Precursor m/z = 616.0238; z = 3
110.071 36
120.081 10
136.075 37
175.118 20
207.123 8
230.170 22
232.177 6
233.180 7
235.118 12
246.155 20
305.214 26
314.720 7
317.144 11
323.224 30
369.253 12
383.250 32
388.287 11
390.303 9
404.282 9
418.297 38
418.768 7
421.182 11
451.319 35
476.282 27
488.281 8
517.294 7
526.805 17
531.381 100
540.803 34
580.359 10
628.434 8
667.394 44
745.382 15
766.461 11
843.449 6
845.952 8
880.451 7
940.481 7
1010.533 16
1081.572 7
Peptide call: [TMTpro]-LLPHAN[Deamidated]EVSQ[Deamidated]K[TMTpro] [near certain, 99%]
Mods: a TMTpro tag on the N-terminus, deamidation on N6, deamidation on Q10 and a TMTpro tag on K11; Formula: C70[13C]14H138N16[15N]4O25; Theoretical neutral mass: 1845.0493 Da; Precursor error: +0.1 ppm; Share of listed intensity explained: 63%; Bond coverage: 10 of 10; Species: Homo sapiens; Precursor neutral mass: 1845.050 Da; Order not shown by the fragments: none
Fragment ions:
- 110.071: immonium H
- 207.123: internal PH-CO
- 235.118: internal PH
- 305.214: cleaved tag
- 383.250: b4++
- 390.303: a1
- 418.297: b1
- 418.768: b5++
- 421.182: internal PHAN[Deamidated]
- 451.319: y1
- 476.282: b6++
- 531.381: b2
- 540.803: b7++
- 580.359: y2
- 628.434: b3
- 667.394: y3
- 766.461: y4
- 1010.533: y6
- 1081.572: y7

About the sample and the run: Source organism: Homo sapiens. enzyme=trypsin. Instrument: Orbitrap Exploris 480; fragmentation: HCD.